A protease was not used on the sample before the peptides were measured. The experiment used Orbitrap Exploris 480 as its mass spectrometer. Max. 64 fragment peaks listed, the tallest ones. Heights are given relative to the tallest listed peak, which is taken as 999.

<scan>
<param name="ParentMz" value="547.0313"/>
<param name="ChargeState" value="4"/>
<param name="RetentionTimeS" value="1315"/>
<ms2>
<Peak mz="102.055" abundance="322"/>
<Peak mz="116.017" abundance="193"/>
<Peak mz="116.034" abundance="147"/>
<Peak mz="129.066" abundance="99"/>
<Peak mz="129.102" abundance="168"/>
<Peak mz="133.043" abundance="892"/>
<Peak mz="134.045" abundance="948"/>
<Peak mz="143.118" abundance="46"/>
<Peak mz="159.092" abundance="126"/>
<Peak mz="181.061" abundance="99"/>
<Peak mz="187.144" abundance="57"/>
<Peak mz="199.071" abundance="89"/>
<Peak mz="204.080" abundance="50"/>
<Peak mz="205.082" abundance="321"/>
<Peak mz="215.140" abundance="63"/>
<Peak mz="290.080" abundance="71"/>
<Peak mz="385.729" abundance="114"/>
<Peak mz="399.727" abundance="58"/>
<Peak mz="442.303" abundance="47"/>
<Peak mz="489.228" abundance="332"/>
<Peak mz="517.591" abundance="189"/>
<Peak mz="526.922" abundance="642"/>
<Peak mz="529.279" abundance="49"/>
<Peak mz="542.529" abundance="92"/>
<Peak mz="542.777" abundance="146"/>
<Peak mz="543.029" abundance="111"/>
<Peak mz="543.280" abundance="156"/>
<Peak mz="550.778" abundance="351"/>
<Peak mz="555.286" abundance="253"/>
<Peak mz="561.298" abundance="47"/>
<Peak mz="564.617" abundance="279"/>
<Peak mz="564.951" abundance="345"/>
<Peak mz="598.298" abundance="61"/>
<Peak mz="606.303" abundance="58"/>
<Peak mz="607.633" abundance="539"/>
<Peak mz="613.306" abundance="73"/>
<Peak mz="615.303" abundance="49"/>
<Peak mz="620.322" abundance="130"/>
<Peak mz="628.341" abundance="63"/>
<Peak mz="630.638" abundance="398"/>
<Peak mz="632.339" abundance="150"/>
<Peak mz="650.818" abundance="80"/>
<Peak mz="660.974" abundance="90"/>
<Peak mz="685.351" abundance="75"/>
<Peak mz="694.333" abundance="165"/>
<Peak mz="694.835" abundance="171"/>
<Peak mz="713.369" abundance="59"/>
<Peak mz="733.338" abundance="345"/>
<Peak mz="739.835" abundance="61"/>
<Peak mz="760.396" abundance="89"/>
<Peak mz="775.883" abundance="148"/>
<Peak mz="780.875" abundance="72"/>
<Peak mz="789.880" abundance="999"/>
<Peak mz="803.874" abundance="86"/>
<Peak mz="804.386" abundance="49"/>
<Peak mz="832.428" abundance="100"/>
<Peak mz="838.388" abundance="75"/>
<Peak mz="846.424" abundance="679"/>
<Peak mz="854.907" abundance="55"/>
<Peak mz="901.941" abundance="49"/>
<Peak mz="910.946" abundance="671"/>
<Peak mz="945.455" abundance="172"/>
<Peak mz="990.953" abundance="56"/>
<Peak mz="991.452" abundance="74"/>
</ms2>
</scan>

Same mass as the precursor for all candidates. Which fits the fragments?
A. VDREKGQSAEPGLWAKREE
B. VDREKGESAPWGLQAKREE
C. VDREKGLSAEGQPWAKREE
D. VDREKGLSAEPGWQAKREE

Choose D, VDREKGLSAEPGWQAKREE.

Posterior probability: 99%
Matched peaks: y4 = 561.30, y5 = 632.34, y6 = 760.40, y9^2 = 550.78, y10^2 = 615.30, y11^2 = 650.82, y12^2 = 694.33, b5 = 628.34, b6 = 685.35, b7^2 = 399.73, b10^2 = 543.28, b12^2 = 620.32, b13^2 = 713.37, y10-H2O^2 = 606.30, b15-NH3^2 = 804.39, precursor-H2O^4 = 542.53, precursor-NH3^4 = 542.78, imm(E) = 102.06, imm(W) = 159.09, precursor-NH3^4 13C = 543.03, y12^2 13C = 694.84